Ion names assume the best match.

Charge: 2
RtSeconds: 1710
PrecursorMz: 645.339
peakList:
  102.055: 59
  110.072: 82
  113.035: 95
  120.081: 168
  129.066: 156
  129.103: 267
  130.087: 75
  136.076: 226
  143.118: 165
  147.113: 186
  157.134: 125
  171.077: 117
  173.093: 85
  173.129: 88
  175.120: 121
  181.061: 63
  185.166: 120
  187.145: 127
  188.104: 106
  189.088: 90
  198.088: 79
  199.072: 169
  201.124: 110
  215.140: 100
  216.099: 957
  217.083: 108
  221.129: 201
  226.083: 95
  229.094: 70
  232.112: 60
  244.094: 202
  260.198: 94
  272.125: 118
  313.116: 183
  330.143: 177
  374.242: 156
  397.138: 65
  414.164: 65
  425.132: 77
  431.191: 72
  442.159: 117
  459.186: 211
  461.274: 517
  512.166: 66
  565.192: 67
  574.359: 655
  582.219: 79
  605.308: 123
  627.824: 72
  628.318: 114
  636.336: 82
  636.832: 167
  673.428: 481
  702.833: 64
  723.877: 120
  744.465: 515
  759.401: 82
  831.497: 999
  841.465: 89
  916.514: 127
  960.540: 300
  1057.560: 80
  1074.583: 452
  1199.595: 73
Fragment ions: 147.113 y1 +K, 260.198 y2 +L, 374.242 y3 +N, 461.274 y4 +S, 574.359 y5 +L, 673.428 y6 +V, 744.465 y7 +A, 831.497 y8 +S, 960.540 y9 +E, 1074.583 y10 +N, 216.099 b2 +TN, 330.143 b3 +N, 459.186 b4 +E, 129.103 y1-H2O, 130.087 y1-NH3, 1057.560 y10-NH3, 198.088 b2-H2O, 199.072 b2-NH3, 313.116 b3-NH3, 442.159 b4-NH3, 188.104 a2, 431.191 a4, 636.336 precursor-H2O^2, 636.832 precursor-NH3^2, 173.129 int LS-CO, 189.088 int ES-CO, 201.124 int LS, 217.083 int ES, 226.083 int NE-H2O, 229.094 int NN, 244.094 int NE, 102.055 immonium E
Peptide call: TNNESAVLSNLK
How sure: 99%
Formula: C53H92N16O21
Monoisotopic mass: 1288.6623 Da
Bonds covered: 10 of 11
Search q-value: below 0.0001
Observed mass: 1288.663 Da
Order not shown by the fragments: T1-N2

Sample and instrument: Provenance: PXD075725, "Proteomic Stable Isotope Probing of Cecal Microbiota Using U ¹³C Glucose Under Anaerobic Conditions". Experimental condition: organism: mouse cecal microbiota; treatment: 100% U-13C glucose labelling; medium: deoxygenated M9 medium with 0.3 g/L sodium thioglycolate; setting: anaerobic incubation. The proteins were cleaved with trypsin. Spectra from Orbitrap Fusion Lumos, fragmentation method HCD.